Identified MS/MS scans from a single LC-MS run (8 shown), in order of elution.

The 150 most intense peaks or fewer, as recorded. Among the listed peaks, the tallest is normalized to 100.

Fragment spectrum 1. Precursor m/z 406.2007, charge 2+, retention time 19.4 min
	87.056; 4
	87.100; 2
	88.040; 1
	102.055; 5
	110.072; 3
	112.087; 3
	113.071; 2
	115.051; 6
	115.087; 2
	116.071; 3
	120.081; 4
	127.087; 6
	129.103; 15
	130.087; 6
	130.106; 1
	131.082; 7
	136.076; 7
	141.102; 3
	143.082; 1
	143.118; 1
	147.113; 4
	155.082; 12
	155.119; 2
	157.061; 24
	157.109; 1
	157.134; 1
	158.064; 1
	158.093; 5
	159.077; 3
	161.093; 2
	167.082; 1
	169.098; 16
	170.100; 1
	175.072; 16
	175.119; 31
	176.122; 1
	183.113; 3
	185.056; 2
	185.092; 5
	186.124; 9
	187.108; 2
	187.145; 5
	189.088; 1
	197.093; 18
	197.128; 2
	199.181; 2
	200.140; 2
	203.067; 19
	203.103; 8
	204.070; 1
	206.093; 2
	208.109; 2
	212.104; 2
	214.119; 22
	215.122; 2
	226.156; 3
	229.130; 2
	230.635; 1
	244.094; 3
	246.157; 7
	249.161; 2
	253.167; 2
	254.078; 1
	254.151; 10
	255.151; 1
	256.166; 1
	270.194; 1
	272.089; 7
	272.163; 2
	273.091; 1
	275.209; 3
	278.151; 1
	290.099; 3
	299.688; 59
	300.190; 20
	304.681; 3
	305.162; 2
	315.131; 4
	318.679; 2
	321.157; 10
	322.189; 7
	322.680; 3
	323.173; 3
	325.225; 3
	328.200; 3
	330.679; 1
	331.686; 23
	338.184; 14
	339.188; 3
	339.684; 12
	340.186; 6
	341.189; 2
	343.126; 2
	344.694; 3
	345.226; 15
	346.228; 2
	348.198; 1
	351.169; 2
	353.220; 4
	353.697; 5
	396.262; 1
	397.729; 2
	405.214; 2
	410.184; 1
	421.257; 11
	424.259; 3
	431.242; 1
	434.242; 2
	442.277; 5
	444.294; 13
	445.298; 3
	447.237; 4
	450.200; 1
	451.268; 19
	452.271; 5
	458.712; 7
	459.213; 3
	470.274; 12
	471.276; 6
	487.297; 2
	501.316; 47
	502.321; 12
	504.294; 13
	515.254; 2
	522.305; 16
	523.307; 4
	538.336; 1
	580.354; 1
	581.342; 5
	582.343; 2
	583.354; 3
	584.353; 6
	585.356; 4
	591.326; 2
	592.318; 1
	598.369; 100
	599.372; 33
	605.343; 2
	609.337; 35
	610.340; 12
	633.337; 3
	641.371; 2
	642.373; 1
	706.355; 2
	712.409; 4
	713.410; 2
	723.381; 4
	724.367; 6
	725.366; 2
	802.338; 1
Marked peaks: y5 = 609.34, y1 = 175.12, y3 = 451.27, b2 = 203.07, a2 = 175.07, y4 = 522.31, y2 = 338.18, y4-18 = 504.29, y5 isotope = 610.34, internal-SAI-18 = 254.15, y2-17 = 321.16, b3-18 = 272.09, imm Y = 136.08, y6 = 724.37, y3 isotope = 452.27, y1-17 = 158.09, y4 isotope = 523.31, y2 isotope = 339.19, imm R-17 = 112.09, b3 = 290.10, y6-18 = 706.36, b2-18 = 185.06, internal-SAI = 272.16, y5-18 = 591.33, b4-18 = 343.13, y3-17 = 434.24, y6 isotope = 725.37, internal-SAI-18 isotope = 255.15, imm D = 88.04, b2 isotope = 204.07, internal-AIY = 348.20, y1-18 = 157.11, y1 isotope = 176.12, b3-18 isotope = 273.09
Peptide: SDSAIYR
Reliability: near certain, 99%

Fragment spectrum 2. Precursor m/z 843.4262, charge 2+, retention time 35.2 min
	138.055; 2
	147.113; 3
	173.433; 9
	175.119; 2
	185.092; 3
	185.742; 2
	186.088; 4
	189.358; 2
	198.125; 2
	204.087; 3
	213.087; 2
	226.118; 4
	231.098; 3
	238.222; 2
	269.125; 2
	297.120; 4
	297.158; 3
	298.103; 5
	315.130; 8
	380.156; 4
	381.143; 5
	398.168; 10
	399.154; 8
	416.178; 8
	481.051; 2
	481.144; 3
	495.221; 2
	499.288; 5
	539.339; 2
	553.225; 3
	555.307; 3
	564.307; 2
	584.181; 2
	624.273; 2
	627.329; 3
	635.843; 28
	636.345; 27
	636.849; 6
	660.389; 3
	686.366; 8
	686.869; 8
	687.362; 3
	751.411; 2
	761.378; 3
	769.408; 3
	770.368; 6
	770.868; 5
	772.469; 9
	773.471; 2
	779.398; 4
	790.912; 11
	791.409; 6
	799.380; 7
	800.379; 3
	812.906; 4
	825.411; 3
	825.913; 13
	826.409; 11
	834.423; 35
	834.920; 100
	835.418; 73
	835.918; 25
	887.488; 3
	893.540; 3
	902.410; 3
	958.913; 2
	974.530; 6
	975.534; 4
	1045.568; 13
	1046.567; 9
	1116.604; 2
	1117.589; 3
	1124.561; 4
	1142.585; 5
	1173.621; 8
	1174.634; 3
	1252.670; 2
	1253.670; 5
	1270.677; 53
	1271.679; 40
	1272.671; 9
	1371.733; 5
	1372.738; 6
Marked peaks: p-17^2+ = 834.92, p-17^2+ isotope = 835.42, y12 = 1270.68, y12 isotope = 1271.68, p-18^2+ = 834.42, y12^2+ = 635.84, y12^2+ isotope = 636.35, p-17^2+ 2nd isotope = 835.92, y9 = 1045.57, b4-18 = 398.17, y6 = 772.47, y12 2nd isotope = 1272.67, y9 isotope = 1046.57, y13^2+ = 686.37, b3 = 315.13, y11 = 1173.62, b4 = 416.18, y13^2+ isotope = 686.87, b4-17 = 399.15, b15^2+ = 770.37, y8 = 974.53, y12^2+ 2nd isotope = 636.85, y13 isotope = 1372.74, y13 = 1371.73, b3-17 = 298.10, b15^2+ isotope = 770.87, y8 isotope = 975.53, b2 = 186.09, y15^2+ = 779.40, b3-18 = 297.12, internal-PGA = 226.12, y1 = 147.11, y7 = 887.49, y12-17^2+ = 627.33, y11 isotope = 1174.63, internal-ET = 231.10, internal-PGAA = 297.16, y10 isotope = 1117.59, b6-17 = 553.23, y13^2+ 2nd isotope = 687.36, y6 isotope = 773.47, b5-18 = 495.22, y10 = 1116.60, y12-18 = 1252.67, internal-ET-18 = 213.09
Peptide: QGETPGAASDLNRLEK
Reliability: near certain, 99%

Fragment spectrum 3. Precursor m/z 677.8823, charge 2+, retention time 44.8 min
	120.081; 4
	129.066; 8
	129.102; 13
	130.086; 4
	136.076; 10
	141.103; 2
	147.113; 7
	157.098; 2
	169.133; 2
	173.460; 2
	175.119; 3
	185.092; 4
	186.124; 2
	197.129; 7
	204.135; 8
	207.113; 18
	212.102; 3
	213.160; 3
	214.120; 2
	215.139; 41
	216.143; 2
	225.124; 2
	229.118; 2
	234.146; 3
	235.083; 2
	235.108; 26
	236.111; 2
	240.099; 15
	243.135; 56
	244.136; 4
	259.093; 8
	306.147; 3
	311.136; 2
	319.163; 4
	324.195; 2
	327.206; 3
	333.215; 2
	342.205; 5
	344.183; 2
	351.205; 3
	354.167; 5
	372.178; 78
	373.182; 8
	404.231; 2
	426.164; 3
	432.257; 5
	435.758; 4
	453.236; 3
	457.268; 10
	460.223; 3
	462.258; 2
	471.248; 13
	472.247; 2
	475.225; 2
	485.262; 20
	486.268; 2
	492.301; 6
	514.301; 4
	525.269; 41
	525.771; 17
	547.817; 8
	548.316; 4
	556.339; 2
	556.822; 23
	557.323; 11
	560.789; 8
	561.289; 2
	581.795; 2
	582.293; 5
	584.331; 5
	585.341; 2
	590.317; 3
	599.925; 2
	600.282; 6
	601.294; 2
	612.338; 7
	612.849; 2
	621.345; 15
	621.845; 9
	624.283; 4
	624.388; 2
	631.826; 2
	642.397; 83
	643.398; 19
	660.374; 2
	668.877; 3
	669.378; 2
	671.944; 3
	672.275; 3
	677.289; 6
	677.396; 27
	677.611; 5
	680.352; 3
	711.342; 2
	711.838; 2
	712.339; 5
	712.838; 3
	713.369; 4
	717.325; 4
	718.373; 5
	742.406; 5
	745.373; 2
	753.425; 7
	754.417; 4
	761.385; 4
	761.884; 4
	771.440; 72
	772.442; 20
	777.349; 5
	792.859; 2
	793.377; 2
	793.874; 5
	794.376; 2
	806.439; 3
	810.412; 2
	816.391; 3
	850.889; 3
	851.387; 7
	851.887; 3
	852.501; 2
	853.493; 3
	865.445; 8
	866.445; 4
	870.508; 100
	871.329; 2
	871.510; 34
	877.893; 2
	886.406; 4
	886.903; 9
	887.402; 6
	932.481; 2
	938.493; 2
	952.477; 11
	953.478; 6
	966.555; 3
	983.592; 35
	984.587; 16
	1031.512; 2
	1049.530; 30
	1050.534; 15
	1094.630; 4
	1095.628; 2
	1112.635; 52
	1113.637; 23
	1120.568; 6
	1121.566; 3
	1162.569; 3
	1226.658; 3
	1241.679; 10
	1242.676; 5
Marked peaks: y7 = 870.51, y5 = 642.40, b3 = 372.18, y6 = 771.44, b2 = 243.14, y9 = 1112.64, a2 = 215.14, y8 = 983.59, y7 isotope = 871.51, y9^2+ = 556.82, y9 isotope = 1113.64, b4 = 485.26, y6 isotope = 772.44, y5 isotope = 643.40, y8 isotope = 984.59, y10^2+ = 621.35, internal-EEIV = 471.25, y1-18 = 129.10, y9^2+ isotope = 557.32, y10 = 1241.68, a4 = 457.27, y10^2+ isotope = 621.85, y9-18^2+ = 547.82, b3 isotope = 373.18, internal-EE = 259.09, y1 = 147.11, y10-18^2+ = 612.34, y6-18 = 753.43, y8^2+ = 492.30, b5 = 584.33, internal-EIV = 342.21, b3-18 = 354.17, y3 = 432.26, y10 isotope = 1242.68, b2 isotope = 244.14, y9-18^2+ isotope = 548.32, y7^2+ = 435.76, y6-17 = 754.42, y1-17 = 130.09, b6 = 713.37, y9-18 = 1094.63, p-18^2+ = 668.88, internal-IV = 213.16, y10-18^2+ isotope = 612.85, internal-VE = 229.12, a2 isotope = 216.14, y5-18 = 624.39, y9-18 isotope = 1095.63, b4 isotope = 486.27, p-18^2+ isotope = 669.38, y7-18 = 852.50, a5 = 556.34, internal-EIV-18 = 324.20, internal-EEIV isotope = 472.25, b5 isotope = 585.34, a3 = 344.18, b2-18 = 225.12
Peptide: IEEIVEPLREK
Reliability: near certain, 99%

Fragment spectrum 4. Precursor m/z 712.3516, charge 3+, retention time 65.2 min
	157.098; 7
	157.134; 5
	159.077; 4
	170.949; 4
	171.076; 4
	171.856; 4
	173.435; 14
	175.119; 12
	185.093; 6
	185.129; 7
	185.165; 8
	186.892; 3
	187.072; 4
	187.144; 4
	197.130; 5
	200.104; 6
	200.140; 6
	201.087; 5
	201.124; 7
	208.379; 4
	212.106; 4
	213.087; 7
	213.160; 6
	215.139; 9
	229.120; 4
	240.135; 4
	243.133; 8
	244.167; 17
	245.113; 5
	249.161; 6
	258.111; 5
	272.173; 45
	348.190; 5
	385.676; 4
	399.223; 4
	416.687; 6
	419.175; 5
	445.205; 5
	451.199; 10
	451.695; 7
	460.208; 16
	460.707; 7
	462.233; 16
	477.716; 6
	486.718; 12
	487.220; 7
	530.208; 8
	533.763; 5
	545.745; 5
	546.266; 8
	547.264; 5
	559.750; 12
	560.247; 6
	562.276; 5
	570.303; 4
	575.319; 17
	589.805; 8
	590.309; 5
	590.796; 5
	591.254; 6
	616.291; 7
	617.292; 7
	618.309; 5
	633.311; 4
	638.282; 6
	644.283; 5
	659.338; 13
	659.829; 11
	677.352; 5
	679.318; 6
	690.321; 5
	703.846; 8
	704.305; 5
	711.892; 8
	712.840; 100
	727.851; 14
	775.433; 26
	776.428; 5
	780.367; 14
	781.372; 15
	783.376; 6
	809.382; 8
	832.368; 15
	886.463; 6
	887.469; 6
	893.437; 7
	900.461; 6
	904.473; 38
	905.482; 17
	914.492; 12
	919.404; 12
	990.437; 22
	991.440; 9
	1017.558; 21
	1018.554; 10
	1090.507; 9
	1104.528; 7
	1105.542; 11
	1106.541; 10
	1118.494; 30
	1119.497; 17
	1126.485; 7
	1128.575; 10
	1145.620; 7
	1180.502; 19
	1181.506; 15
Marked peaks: y8 = 904.47, b10 = 1118.49, y7 = 775.43, b9 = 990.44, y9 = 1017.56, y8 isotope = 905.48, b10 isotope = 1119.50, y5 = 575.32, y4 = 462.23, b8^2+ = 460.21, b7 = 832.37, b10^2+ = 559.75, b8 = 919.40, b9-18^2+ = 486.72, b8-18^2+ = 451.20, y9 isotope = 1018.55, a10 = 1090.51, b9 isotope = 991.44, b11^2+ = 616.29, b9-18^2+ isotope = 487.22, b8^2+ isotope = 460.71, b8-17^2+ = 451.70, y10 = 1145.62, b10^2+ isotope = 560.25, y8-18 isotope = 887.47, b7^2+ = 416.69, y8-18 = 886.46, y7 isotope = 776.43, b6 = 704.31, y4-17 = 445.21, b3-18^2+ = 201.09, y3 = 348.19, b3 = 419.18
Peptide: TC[+58.0055]RPSTQSAQIESLLNSNK
Reliability: very likely, 90%

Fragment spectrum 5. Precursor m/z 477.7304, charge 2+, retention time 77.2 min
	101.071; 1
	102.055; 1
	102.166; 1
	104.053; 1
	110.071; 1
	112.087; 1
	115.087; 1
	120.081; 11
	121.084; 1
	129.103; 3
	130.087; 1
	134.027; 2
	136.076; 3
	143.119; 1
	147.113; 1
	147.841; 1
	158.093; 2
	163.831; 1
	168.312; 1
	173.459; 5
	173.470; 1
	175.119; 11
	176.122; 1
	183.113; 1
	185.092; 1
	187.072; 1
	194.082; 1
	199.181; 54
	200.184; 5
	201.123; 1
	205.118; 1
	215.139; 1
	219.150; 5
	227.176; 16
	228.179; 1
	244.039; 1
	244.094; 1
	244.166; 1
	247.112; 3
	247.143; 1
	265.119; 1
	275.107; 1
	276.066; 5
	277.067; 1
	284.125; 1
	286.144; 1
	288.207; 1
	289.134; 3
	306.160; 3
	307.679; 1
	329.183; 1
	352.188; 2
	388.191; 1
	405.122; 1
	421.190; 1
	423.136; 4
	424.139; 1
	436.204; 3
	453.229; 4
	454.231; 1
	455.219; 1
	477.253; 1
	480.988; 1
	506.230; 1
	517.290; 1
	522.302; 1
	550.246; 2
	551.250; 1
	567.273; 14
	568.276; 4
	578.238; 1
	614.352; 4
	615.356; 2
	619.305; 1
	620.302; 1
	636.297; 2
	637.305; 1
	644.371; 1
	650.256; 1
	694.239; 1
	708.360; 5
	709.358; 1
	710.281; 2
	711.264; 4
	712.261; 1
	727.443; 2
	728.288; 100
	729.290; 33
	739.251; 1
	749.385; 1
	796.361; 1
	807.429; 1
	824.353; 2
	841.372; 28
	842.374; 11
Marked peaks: y5 = 728.29, a2 = 199.18, y5 isotope = 729.29, y6 = 841.37, b2 = 227.18, y4 = 567.27, y6 isotope = 842.37, imm F = 120.08, y1 = 175.12, a2 isotope = 200.18, internal-C[+58.0055]N = 276.07, y4 isotope = 568.28, y5-17 = 711.26, y3 = 453.23, internal-C[+58.0055]NF = 423.14, y2 = 306.16, y2-17 = 289.13, internal-LC[+58.0055]-28 = 247.11, y3-17 = 436.20, y4-17 = 550.25, y1-17 = 158.09, y6-17 = 824.35, b2 isotope = 228.18, y3 isotope = 454.23, y5-17 isotope = 712.26, internal-LC[+58.0055] = 275.11, y6^2+ = 421.19, y1 isotope = 176.12, internal-C[+58.0055]N isotope = 277.07, y4-17 isotope = 551.25, internal-C[+58.0055]NF isotope = 424.14, b3 = 388.19, imm F isotope = 121.08, imm R-17 = 112.09, imm M = 104.05
Peptide: LLC[+58.0055]NFMR
Reliability: very likely, 90%

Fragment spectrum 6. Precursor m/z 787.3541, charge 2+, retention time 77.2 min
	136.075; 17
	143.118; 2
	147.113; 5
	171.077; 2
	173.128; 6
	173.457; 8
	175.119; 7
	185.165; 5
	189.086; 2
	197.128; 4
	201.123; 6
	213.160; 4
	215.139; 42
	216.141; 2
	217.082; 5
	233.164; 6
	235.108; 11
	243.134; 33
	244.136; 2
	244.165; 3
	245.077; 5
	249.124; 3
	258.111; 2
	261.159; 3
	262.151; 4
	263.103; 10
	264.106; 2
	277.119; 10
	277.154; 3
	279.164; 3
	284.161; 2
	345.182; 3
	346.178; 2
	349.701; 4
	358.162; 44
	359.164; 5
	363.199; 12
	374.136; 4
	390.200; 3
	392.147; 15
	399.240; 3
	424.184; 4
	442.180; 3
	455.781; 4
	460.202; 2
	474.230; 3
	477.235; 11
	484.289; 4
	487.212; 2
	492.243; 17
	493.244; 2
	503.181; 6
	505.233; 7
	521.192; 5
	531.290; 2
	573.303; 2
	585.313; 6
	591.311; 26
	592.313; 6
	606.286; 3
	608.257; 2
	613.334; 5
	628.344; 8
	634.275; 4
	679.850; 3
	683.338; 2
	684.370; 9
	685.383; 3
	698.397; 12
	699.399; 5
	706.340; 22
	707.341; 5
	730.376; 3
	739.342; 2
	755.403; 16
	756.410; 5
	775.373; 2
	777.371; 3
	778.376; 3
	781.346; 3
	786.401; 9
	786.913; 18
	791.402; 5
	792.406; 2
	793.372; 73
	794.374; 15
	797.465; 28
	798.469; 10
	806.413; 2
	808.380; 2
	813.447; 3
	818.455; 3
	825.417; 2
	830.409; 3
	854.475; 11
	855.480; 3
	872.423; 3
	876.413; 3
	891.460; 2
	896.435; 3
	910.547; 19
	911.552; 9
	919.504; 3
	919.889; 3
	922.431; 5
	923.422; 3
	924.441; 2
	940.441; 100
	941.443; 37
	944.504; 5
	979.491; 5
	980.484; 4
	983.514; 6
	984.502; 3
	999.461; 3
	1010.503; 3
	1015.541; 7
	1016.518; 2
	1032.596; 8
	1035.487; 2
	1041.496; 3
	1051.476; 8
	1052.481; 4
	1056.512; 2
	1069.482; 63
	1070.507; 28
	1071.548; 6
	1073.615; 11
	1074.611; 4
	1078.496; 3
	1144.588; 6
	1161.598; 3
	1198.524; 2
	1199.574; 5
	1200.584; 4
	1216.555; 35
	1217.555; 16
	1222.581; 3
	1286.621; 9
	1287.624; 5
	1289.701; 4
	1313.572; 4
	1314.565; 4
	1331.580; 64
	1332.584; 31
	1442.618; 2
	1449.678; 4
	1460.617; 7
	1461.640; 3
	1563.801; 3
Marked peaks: y8 = 940.44, y7 = 793.37, y11 = 1331.58, y9 = 1069.48, b3 = 358.16, a2 = 215.14, y8 isotope = 941.44, y10 = 1216.56, b2 = 243.13, y11 isotope = 1332.58, y5 = 591.31, y6 = 706.34, y4 = 492.24, y10 isotope = 1217.56, y7 isotope = 794.37, internal-EDF = 392.15, y3 = 363.20, internal-FS = 235.11, a4 = 477.24, internal-DF = 263.10, internal-FE = 277.12, y9-18 = 1051.48, y1 = 175.12, b4 = 505.23, y12 = 1460.62, y5 isotope = 592.31, y8-18 = 922.43, internal-EDFE = 521.19, internal-ED-28 = 217.08, y6 isotope = 707.34, internal-ED = 245.08, b3 isotope = 359.16, y11-17 = 1314.57, b5 = 634.28, internal-EDF-18 = 374.14, y11-18 = 1313.57, y9-18 isotope = 1052.48, internal-FEF = 424.18, y2 = 262.15, a5 = 606.29, y12 isotope = 1461.64, b6 = 781.35, internal-FE-28 = 249.12, y4-18 = 474.23, y8-17 = 923.42, b2 isotope = 244.14, y4 isotope = 493.24, a2 isotope = 216.14, y12-18 = 1442.62, internal-TS = 189.09, y3-17 = 346.18, internal-DF isotope = 264.11, y5-18 = 573.30, internal-TS-18 = 171.08
Peptide: LEDFEFSDVETSR
Reliability: near certain, 99%

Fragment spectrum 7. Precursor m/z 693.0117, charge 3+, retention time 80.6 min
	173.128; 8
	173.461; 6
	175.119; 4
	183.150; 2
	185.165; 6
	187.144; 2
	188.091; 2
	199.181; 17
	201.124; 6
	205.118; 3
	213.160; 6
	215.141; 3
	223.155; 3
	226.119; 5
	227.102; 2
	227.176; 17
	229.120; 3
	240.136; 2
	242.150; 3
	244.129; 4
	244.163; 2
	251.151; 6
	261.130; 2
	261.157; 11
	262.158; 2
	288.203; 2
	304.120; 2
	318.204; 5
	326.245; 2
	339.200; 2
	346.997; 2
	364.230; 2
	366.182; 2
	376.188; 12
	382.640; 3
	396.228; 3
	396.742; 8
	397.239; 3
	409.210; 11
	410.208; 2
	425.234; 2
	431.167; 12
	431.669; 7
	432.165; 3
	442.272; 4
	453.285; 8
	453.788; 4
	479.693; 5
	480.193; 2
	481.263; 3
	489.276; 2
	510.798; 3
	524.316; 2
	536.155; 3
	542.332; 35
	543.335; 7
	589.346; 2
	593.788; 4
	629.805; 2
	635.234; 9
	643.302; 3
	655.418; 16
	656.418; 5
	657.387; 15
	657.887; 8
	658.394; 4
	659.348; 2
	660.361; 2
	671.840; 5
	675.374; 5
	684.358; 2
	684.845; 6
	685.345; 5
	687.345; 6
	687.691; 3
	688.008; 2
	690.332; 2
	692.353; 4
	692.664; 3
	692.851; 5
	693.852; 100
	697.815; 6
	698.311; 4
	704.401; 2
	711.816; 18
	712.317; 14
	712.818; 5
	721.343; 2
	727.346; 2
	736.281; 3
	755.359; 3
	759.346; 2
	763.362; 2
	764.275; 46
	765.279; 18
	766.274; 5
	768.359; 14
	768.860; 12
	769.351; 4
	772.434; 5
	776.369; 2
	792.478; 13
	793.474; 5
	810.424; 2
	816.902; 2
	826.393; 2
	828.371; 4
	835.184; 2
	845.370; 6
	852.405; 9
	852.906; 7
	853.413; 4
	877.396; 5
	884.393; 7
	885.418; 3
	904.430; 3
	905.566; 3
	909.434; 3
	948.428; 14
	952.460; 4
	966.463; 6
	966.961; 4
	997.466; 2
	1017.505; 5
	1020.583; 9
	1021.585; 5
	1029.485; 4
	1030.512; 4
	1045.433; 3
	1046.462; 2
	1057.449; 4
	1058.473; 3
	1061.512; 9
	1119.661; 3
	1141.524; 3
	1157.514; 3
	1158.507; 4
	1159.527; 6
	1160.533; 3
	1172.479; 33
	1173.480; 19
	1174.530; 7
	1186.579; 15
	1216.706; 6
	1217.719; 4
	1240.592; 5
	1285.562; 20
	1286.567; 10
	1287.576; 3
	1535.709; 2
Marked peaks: b6 = 764.28, y5 = 542.33, b10 = 1172.48, b11 = 1285.56, b10 isotope = 1173.48, b12^2+ = 711.82, b6 isotope = 765.28, y6 = 655.42, y12^2+ = 657.39, b13^2+ = 768.36, b12^2+ isotope = 712.32, y7 = 792.48, b7^2+ = 431.17, b13^2+ isotope = 768.86, internal-PPVD = 409.21, y2 = 261.16, b11 isotope = 1286.57, y9 = 1020.58, b15^2+ = 852.41, b5 = 635.23, y12^2+ isotope = 657.89, y7^2+ = 396.74, y8^2+ = 453.29, y5 isotope = 543.34, b15^2+ isotope = 852.91, b7^2+ isotope = 431.67, y11 = 1216.71, internal-VE-28 = 201.12, internal-IH = 251.15, p-17^3+ = 687.35, b12^2+ 2nd isotope = 712.82, y6 isotope = 656.42, y9 isotope = 1021.59, b8^2+ = 479.69, y7 isotope = 793.47, b6 2nd isotope = 766.27, y8^2+ isotope = 453.79, b15^2+ 2nd isotope = 853.41, b9 = 1057.45, y11 isotope = 1217.72, b13^2+ 2nd isotope = 769.35, y2-17 = 244.13, y12^2+ 2nd isotope = 658.39, p-17^3+ isotope = 687.69, b11 2nd isotope = 1287.58, internal-PALN = 396.23, b6^2+ = 382.64, y8 = 905.57, a6 = 736.28, internal-IH-28 = 223.16, y10 = 1119.66, b7^2+ 2nd isotope = 432.17, b4 = 536.16, internal-VE = 229.12, y7^2+ isotope = 397.24, y9^2+ = 510.80, internal-PPVDIH = 659.35, b13 = 1535.71, internal-EP = 227.10, internal-PPVD isotope = 410.21, b13-18^2+ = 759.35, b8^2+ isotope = 480.19, y2 isotope = 262.16, internal-DIH = 366.18
Peptide: C[+58.0055]RC[+58.0055]GVEPPVDIHLPALNK
Reliability: very likely, 90%

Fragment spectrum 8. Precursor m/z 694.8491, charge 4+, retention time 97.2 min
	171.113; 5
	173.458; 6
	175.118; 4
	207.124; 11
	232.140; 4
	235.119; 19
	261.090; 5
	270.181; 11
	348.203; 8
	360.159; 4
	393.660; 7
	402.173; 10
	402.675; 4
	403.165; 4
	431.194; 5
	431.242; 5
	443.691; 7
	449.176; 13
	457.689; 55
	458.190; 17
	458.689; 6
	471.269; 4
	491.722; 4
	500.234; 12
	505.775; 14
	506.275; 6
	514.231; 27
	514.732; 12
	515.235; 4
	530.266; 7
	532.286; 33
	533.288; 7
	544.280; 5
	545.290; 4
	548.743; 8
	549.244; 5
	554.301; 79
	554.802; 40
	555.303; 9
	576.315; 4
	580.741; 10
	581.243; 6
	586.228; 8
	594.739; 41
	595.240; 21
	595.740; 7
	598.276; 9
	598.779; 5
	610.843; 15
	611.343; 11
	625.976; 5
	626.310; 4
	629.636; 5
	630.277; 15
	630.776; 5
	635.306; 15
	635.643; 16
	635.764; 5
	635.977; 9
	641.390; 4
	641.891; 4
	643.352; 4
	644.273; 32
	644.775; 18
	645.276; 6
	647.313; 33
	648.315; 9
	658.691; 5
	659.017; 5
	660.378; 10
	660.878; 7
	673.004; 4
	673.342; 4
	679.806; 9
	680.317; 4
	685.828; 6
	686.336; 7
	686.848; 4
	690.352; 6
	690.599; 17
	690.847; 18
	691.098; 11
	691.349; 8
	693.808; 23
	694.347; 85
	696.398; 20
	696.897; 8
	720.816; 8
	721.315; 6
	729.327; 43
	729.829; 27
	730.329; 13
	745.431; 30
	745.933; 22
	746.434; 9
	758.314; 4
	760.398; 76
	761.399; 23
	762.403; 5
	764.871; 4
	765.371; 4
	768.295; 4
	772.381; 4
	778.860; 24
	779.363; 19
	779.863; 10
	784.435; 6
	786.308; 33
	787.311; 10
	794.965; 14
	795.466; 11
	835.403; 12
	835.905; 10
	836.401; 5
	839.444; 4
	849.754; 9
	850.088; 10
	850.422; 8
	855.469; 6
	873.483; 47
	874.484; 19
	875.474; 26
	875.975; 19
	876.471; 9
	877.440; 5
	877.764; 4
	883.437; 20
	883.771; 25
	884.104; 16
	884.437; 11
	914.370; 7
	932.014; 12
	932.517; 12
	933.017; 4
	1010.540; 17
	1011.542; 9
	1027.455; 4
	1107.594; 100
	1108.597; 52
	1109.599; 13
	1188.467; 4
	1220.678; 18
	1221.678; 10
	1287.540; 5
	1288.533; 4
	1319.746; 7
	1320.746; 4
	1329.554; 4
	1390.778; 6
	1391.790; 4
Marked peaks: y11 = 1107.59, y11^2+ = 554.30, y8 = 760.40, b7^2+ = 457.69, y11 isotope = 1108.60, y9 = 873.48, b12^2+ = 729.33, b9^2+ = 594.74, y11^2+ isotope = 554.80, y6 = 532.29, y7 = 647.31, b6 = 786.31, b10^2+ = 644.27, y15^2+ = 745.43, b8^2+ = 514.23, b12^2+ isotope = 729.83, y17^2+ = 875.47, y24^3+ isotope = 883.77, b13^2+ = 778.86, y8 isotope = 761.40, y15^2+ isotope = 745.93, b9^2+ isotope = 595.24, y24^3+ = 883.44, y9 isotope = 874.48, internal-PH = 235.12, b13^2+ isotope = 779.36, y17^2+ isotope = 875.98, p-17^4+ isotope = 690.85, b10^2+ isotope = 644.78, y12 = 1220.68, p-17^4+ = 690.60, b7^2+ isotope = 458.19, y10 = 1010.54, y24^3+ 2nd isotope = 884.10, b16^3+ isotope = 635.64, y12^2+ = 610.84, b16^3+ = 635.31, y10^2+ = 505.78, y16^2+ = 794.97, y11 2nd isotope = 1109.60, b12^2+ 2nd isotope = 730.33, b7-17^2+ = 449.18, b14^2+ = 835.40, y18^2+ = 932.01, b8^2+ isotope = 514.73, y18^2+ isotope = 932.52, internal-VVA = 270.18, y24^3+ 3rd isotope = 884.44, p-17^4+ 2nd isotope = 691.10, y16^2+ isotope = 795.47, y12^2+ isotope = 611.34, internal-PH-28 = 207.12, y13^2+ = 660.38, y23^3+ isotope = 850.09, b14^2+ isotope = 835.91, y12 isotope = 1221.68, b13^2+ 2nd isotope = 779.86, b6 isotope = 787.31, y15^2+ 2nd isotope = 746.43, y7 isotope = 648.32, y10 isotope = 1011.54, y17^2+ 2nd isotope = 876.47, y23^3+ = 849.75, y11^2+ 2nd isotope = 555.30, b16^3+ 2nd isotope = 635.98, y23^3+ 2nd isotope = 850.42, b12-17^2+ = 720.82, internal-LPH = 348.20, b9-17^2+ = 586.23, p-17^4+ 3rd isotope = 691.35, y6 isotope = 533.29, b7 = 914.37, y13^2+ isotope = 660.88, b6^2+ = 393.66, y13 = 1319.75, b9^2+ 2nd isotope = 595.74, y9-18 = 855.47, b12-17^2+ isotope = 721.32, b10^2+ 2nd isotope = 645.28, y10^2+ isotope = 506.28, y14 = 1390.78, b7^2+ 2nd isotope = 458.69, p-18^4+ = 690.35, internal-C[+58.0055]VVA = 431.19, internal-VA = 171.11, b10 = 1287.54, y8 2nd isotope = 762.40, b10-17^2+ = 635.76, internal-C[+58.0055]V = 261.09, y5 = 431.24, b14^2+ 2nd isotope = 836.40, y18^2+ 2nd isotope = 933.02, internal-PHILD = 576.32, a6 = 758.31, b8 = 1027.46, b9 = 1188.47, b17^3+ = 673.00, b6-18 = 768.30, b17^3+ isotope = 673.34, y13 isotope = 1320.75, b10 isotope = 1288.53, y14 isotope = 1391.79, internal-QLC[+58.0055] = 403.17, b8^2+ 2nd isotope = 515.24, y2 = 232.14, y1 = 175.12, internal-C[+58.0055]VV = 360.16
Peptide: KTC[+58.0055]EEHQLC[+58.0055]VVAVLPHILDTGAAGR
Reliability: very likely, 90%

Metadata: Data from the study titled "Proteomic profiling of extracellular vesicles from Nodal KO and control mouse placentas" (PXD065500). In terms of species, the sample is from Mus musculus. Extracellular vesicles were isolated from embryonic day 10.5 placentas of control mice and mice with a uterine-specific Nodal knockout. Proteomes of the vesicles were compared to see whether they reflect impaired placentation and midgestational pregnancy complications. Digestion: trypsin. The experiment used Orbitrap Fusion as its mass spectrometer.